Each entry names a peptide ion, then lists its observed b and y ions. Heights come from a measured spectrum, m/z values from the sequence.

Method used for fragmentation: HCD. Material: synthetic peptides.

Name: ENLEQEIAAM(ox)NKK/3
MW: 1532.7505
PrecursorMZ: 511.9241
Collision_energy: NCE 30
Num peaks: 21
147.113 17 y1
244.093 23 b2
275.208 5 y2
304.165 13 y5++
339.684 21 y6++
357.177 7 b3
389.251 9 y3
396.226 22 y7++
460.747 17 y8++
486.219 2 b4
524.776 43 y9++
536.286 18 y4
589.298 55 y10++
607.323 44 y5
645.840 46 y11++
678.360 100 y6
702.861 8 y12++
743.321 8 b6
791.444 31 y7
920.487 21 y8
1048.546 3 y9

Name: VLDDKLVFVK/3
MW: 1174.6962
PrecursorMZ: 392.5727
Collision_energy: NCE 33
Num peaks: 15
147.113 100 y1
213.160 24 b2
246.181 47 y2
367.252 11 y6++
393.250 57 y3
424.766 18 y7++
482.279 24 y8++
492.318 32 y4
538.821 10 y9++
571.309 24 b5
605.402 37 y5
684.393 18 b6
733.497 12 y6
848.524 10 y7
963.551 13 y8

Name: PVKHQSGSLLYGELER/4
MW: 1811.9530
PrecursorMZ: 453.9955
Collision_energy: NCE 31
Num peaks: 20
175.119 23 y1
197.128 8 b2
209.126 3 y3++
304.162 14 y2
339.190 1 b6++
367.701 1 b7++
383.690 5 y6++
411.217 17 b8++
417.246 42 y3
467.759 62 b9++
524.301 28 b10++
546.288 20 y4
590.341 4 b5
603.310 100 y5
634.343 2 b12++
677.373 2 b6
734.394 2 b7
766.373 35 y6
821.426 5 b8
934.510 9 b9

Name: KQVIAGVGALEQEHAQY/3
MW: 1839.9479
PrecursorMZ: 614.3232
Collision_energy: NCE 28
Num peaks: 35
182.081 61 y1
257.161 3 b2
299.190 1 b6++
310.140 4 y2
348.724 9 b7++
356.229 6 b3
377.235 27 b8++
381.177 2 y3
388.172 2 y6++
412.753 20 b9++
452.693 5 y7++
469.313 11 b4
509.235 10 y8++
518.236 14 y4
533.816 2 b11++
540.350 10 b5
544.754 2 y9++
573.265 2 y10++
597.372 55 b6
597.846 1 b12++
647.278 13 y5
696.440 30 b7
730.896 8 b14++
753.462 64 b8
766.415 18 b15++
775.337 26 y6
824.499 100 b9
830.444 51 b16++
904.380 54 y7
937.583 15 b10
1017.464 21 y8
1066.625 5 b11
1088.501 4 y9
1145.522 9 y10
1323.727 1 b13

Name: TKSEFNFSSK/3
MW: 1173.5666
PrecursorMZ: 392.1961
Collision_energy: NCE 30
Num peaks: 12
147.113 77 y1
230.150 28 b2
234.145 67 y2
234.626 4 y4++
317.182 12 b3
321.177 100 y3
446.225 25 b4
468.245 65 y4
582.288 27 y5
593.293 12 b5
707.336 11 b6
729.357 5 y6

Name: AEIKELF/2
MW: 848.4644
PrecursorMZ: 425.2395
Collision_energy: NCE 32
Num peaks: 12
166.086 100 y1
201.087 68 b2
279.170 9 y2
314.171 8 b3
325.200 3 y5++
408.213 6 y3
442.266 7 b4
536.308 44 y4
571.309 36 b5
649.392 37 y5
684.393 12 b6
778.435 5 y6

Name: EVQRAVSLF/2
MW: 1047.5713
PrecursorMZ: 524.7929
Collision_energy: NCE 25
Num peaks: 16
166.086 100 y1
229.118 8 b2
279.170 34 y2
342.195 3 b6++
366.202 13 y3
385.711 14 b7++
410.737 2 y7++
442.253 6 b8++
465.271 2 y4
513.278 3 b4
584.315 10 b5
683.383 57 b6
692.409 8 y6
770.416 81 b7
820.468 33 y7
883.500 94 b8

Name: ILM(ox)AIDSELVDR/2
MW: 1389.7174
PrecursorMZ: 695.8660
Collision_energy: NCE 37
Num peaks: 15
175.119 60 y1
227.175 33 b2
290.146 11 y2
374.211 26 b3
389.214 8 y3
445.248 11 b4
502.298 23 y4
631.341 10 y5
639.324 1 y11++
718.373 73 y6
833.400 100 y7
946.484 61 y8
1017.521 100 y9
1164.557 13 y10
1277.641 1 y11

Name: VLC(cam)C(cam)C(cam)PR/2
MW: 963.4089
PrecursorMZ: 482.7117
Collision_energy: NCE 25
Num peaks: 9
213.160 20 b2
272.172 5 y2
373.190 6 b3
376.635 43 y5++
432.202 6 y3
433.177 26 y6++
592.233 27 y4
752.264 100 y5
865.348 12 y6

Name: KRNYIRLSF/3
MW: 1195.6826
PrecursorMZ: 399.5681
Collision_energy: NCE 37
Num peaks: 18
166.086 100 y1
200.127 1 b3++
253.118 26 y2
281.658 2 b4++
285.203 9 b2
338.200 5 b5++
366.202 4 y3
399.729 17 y6++
416.251 49 b6++
472.793 5 b7++
516.309 6 b8++
522.303 98 y4
534.801 24 y8++
562.310 13 b4
635.388 50 y5
675.394 30 b5
798.451 15 y6
912.494 7 y7